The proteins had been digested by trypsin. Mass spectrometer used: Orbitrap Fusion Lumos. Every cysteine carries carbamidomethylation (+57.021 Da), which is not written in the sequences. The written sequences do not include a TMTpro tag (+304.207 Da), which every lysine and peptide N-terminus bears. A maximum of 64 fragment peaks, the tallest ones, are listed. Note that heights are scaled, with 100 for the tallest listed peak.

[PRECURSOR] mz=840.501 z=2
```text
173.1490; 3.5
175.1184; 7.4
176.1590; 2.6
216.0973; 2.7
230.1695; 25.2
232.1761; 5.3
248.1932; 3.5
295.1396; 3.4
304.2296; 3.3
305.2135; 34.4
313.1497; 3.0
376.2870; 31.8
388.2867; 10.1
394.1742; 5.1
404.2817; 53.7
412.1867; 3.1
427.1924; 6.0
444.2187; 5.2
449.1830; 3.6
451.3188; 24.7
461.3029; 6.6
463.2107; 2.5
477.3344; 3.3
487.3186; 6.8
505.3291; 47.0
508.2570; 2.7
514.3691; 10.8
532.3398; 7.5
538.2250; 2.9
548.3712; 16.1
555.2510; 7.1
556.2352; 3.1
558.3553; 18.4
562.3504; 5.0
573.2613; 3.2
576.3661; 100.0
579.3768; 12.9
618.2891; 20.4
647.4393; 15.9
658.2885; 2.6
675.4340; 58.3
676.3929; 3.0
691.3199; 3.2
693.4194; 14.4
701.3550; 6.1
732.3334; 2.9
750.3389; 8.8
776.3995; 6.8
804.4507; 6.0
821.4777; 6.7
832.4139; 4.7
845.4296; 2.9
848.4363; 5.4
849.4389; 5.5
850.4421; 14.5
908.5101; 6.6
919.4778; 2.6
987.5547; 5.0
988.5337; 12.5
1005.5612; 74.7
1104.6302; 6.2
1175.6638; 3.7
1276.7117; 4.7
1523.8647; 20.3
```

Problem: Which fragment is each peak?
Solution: 576.3661 (b3); 1005.5612 (y6); 675.4340 (b4); 404.2817 (b1); 505.3291 (b2); 305.2135 (tag ion); 376.2870 (a1); 451.3188 (y1); 558.3553 (b3-H2O); 548.3712 (a3); 647.4393 (a4); 693.4194 (y3); 579.3768 (y2); 988.5337 (y6-NH3); 555.2510 (int PSQNQ); 487.3186 (b2-H2O); 821.4777 (y4); 908.5101 (y5); 1104.6302 (y7); 804.4507 (y4-NH3); 427.1924 (int PSQN); 987.5547 (y6-H2O); 562.3504 (y2-NH3); 1276.7117 (y9); 1175.6638 (y8); 295.1396 (int PSQ-H2O); 477.3344 (a2); 313.1497 (int PSQ); 676.3929 (y3-NH3); 216.0973 (int SQ)

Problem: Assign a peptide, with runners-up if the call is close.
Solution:
#1 VTAVPSQNQK	0.99

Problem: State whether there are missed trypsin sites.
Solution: No, none.